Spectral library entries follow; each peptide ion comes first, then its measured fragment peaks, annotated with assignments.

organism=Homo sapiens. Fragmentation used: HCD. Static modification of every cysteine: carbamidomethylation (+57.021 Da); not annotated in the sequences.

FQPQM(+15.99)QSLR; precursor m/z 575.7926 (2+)
110.072 3
115.088 3
120.082 100 immonium F
143.082 2
159.077 3
165.090 2
165.103 57
173.130 3
175.120 15 y1
186.093 3
212.104 3
213.994 3
226.120 17 internal QP
239.096 6
242.083 13
244.999 3
248.141 2 a2
255.020 6
256.004 7
259.110 22 b2-NH3
272.125 2
273.031 8
274.015 7
276.136 35 b2
284.011 30
285.010 6
287.009 2
297.033 14
299.066 5
299.137 3
313.027 2
355.073 31
373.158 2 internal PQM(+15.99)
375.237 5 y3
389.701 3 y6^2
397.711 2
406.228 17 y7-CH4SO^2
418.996 2
429.222 2 y7-H2O^2
429.714 7 y7-NH3^2
438.226 60 y7^2
459.248 2
471.221 3
493.248 2 y8-H2O^2
496.994 6
503.297 6 y4
509.237 2
509.995 7
515.950 6
516.244 3
526.275 2
558.276 8
586.331 6 y5-CH4SO
614.316 7
650.339 11 y5
651.334 6
652.348 3
714.392 6 y6-CH4SO
778.379 9
779.399 2
811.447 91 y7-CH4SO
858.420 2 y7-NH3
875.446 87 y7
1131.943 2
Estimated probability: 0.99